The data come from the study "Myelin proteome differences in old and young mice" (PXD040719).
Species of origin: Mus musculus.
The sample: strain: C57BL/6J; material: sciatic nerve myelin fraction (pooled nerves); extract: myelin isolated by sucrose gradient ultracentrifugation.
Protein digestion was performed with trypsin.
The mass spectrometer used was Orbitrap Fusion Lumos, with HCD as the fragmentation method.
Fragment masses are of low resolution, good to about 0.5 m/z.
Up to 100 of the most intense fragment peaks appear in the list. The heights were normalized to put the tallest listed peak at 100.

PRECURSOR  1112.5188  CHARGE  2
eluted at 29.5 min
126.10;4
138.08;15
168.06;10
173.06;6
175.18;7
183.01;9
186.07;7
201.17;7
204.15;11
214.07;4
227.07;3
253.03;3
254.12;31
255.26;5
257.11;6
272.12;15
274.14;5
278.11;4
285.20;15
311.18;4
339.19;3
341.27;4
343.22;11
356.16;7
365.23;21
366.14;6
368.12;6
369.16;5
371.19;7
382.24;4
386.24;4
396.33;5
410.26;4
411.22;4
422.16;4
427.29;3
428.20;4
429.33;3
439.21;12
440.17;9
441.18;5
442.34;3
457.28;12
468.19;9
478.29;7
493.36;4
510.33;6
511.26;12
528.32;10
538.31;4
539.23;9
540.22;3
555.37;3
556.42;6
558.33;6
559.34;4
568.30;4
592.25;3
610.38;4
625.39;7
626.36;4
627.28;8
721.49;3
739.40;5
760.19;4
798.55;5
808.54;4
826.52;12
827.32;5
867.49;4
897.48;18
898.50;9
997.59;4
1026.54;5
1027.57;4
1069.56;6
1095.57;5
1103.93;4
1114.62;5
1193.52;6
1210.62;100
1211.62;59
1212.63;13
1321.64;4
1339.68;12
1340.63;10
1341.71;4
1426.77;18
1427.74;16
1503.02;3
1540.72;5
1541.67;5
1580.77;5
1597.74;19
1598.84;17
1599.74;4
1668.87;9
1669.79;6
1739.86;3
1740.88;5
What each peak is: 175.18 (y1), 201.17 (b2), 254.12 (b3-H2O), 272.12 (b3), 278.11 (y2), 343.22 (a4), 365.23 (y3), 366.14 (y3 isotope), 371.19 (b4), 457.28 (a5), 468.19 (b5-NH3), 478.29 (y4), 528.32 (a6), 538.31 (b6-H2O), 539.23 (b6-NH3), 540.22 (b6-NH3 isotope), 556.42 (b6), 610.38 (b7-NH3), 625.39 (y5), 627.28 (b7), 721.49 (y6-H2O), 739.40 (y6), 798.55 (b9), 826.52 (y7), 827.32 (y7 isotope), 867.49 (b10-H2O), 897.48 (y8), 898.50 (y8 isotope), 997.59 (b11-NH3), 1026.54 (y9), 1027.57 (y9 isotope), 1095.57 (y10-H2O), 1193.52 (y11-NH3), 1210.62 (y11), 1211.62 (y11 isotope), 1321.64 (y12-H2O), 1339.68 (y12), 1340.63 (y12 isotope), 1426.77 (y13), 1427.74 (y13 isotope), 1540.72 (y14), 1541.67 (y14 isotope), 1580.77 (y15-NH3), 1597.74 (y15), 1598.84 (y15 isotope), 1599.74 (b17), 1668.87 (y16), 1669.79 (y16 isotope), 1739.86 (y17)
Rank 1: VTAVNAAGNSEPSEASNFISCR, very strong, 99%
Mods: none
Molecular formula: C91H146N28O35S
Calculated mass: 2223.0226 Da
Bond coverage: 19 of 21
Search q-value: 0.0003
Order taken from the database: V1-T2, P12-S13